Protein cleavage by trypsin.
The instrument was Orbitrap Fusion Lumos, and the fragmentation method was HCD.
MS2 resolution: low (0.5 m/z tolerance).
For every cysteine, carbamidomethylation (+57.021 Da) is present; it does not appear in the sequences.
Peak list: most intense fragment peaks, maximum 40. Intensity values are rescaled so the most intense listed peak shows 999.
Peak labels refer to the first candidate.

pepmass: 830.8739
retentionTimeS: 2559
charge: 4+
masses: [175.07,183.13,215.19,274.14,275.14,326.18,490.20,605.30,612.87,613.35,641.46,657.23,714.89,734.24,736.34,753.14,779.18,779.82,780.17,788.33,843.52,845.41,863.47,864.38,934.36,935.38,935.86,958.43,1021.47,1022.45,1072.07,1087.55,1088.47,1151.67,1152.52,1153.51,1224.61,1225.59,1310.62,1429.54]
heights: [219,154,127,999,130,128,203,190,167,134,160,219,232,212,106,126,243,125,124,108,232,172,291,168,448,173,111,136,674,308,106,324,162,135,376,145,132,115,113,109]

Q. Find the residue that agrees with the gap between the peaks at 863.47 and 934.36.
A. The gap is 70.89, which matches alanine (A), residue mass 71.04.

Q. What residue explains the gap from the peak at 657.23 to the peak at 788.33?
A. A difference of 131.10 is observed; it matches methionine (M), residue mass 131.04.

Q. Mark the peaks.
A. 175.07 y1 | 274.14 y2 | 490.20 y4 | 605.30 y5 | 612.87 b11^2 | 641.46 b12^2 | 657.23 b6 | 714.89 b13^2 | 734.24 y6 | 779.82 b14^2 | 788.33 b7 | 843.52 b15^2 | 863.47 y7 | 864.38 y7+i | 934.36 y8 | 935.38 y8+i | 958.43 b9 | 1021.47 y9 | 1022.45 y9+i | 1087.55 b10 | 1088.47 b10+i | 1152.52 y10 | 1153.51 y10+i | 1224.61 b11 | 1225.59 b11+i | 1310.62 y12

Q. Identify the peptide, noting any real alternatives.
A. ERAGQDMGLEHGFEKPLDSAMSAEEDTDVR - 99%

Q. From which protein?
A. M-phase phosphoprotein 8 (MPHOSPH8, Q99549), residues 298 to 327.

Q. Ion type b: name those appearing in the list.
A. b6, b7, b9, b10, b11, b12, b13, b14 and b15.